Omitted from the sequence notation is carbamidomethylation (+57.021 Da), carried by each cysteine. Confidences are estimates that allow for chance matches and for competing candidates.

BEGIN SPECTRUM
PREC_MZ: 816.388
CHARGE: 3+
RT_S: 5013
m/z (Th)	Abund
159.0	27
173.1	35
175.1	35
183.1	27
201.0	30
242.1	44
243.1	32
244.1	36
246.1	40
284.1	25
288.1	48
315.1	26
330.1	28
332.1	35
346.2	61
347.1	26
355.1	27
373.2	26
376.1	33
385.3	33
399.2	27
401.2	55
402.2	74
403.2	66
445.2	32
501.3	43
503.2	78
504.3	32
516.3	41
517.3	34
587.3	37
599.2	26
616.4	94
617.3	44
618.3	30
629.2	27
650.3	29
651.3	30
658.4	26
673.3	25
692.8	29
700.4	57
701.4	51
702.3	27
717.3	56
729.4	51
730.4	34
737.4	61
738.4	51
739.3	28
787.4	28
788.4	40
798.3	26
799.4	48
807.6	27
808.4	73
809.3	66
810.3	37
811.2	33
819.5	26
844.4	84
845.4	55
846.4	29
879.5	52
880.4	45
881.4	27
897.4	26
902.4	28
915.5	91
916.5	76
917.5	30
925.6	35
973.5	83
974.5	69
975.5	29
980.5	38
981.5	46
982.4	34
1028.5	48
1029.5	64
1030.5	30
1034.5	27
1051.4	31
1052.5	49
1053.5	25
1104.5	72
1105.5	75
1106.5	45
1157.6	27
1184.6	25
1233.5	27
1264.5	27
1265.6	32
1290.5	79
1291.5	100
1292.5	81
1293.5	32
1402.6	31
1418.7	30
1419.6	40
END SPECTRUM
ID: KLETDISQMQ(-17.03)GEMEDILQEAR
Estimated confidence: weak
Other candidates: KLETDISQ(-17.03)MQGEMEDILQEAR - very weak
The site of the modification is ambiguous.
Fragment annotation for the leading candidate: 175.1 [y1]; 242.1 [b2]; 246.1 [y2]; 503.2 [y4]; 504.3 [y4 isotope]; 587.3 [b5]; 616.4 [y5]; 700.4 [b6]; 729.4 [y6]; 787.4 [b7]; 844.4 [y7]; 845.4 [y7 isotope]; 897.4 [b8-H2O]; 915.5 [b8]; 973.5 [y8]; 1104.5 [y9]; 1157.6 [b10]; 1233.5 [y10]; 1290.5 [y11]

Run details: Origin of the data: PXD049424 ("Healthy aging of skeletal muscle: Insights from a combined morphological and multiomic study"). Origin (species): Homo sapiens. Experimental condition: material: skeletal muscle biopsy; clinical group: healthy (no neuromuscular disorder); extract: whole tissue protein lysate, tryptic digest. Protein cleavage by trypsin. Measured on Orbitrap Fusion Lumos (HCD). The fragment scans are low resolution (about ±0.5 m/z).